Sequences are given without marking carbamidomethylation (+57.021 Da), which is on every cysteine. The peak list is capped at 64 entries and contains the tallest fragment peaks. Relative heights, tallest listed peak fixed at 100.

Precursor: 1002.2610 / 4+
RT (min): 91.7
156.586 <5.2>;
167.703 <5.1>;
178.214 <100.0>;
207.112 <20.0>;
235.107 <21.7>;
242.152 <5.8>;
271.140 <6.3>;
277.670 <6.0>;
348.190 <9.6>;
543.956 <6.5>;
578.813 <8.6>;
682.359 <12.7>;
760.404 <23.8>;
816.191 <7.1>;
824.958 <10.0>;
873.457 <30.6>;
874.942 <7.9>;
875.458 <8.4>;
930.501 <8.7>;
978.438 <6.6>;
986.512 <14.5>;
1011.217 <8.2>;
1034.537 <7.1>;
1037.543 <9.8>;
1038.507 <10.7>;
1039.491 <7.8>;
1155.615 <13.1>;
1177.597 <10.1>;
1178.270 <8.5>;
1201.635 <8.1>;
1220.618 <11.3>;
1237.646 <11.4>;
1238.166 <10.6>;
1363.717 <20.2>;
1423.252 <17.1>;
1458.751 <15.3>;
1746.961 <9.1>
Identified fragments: 760.40 [y6], 1363.72 [y11], 682.36 [y11++], 873.46 [y15++], 1037.54 [y18++ +SQL], 1201.64 [y21++ +SLQ], 235.11 [b2 +SF], 348.19 [b3 +L], 978.44 [b9], 207.11 [a2]
Best candidate: SFLESIDDALAEK(+114.04)ASLQSQLPEGVPQHQLPPQYQK (uncertain)

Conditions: The sample analysed here came from Homo sapiens. Sample details: strain: HEK293T; material: cells; genotype: mysterin RING finger mutant (H4014N) overexpression; extract: K-ε-GG ubiquitin remnant peptide enrichment. Proteolytic enzyme: trypsin. Instrument: Orbitrap Fusion Lumos; fragmentation: HCD.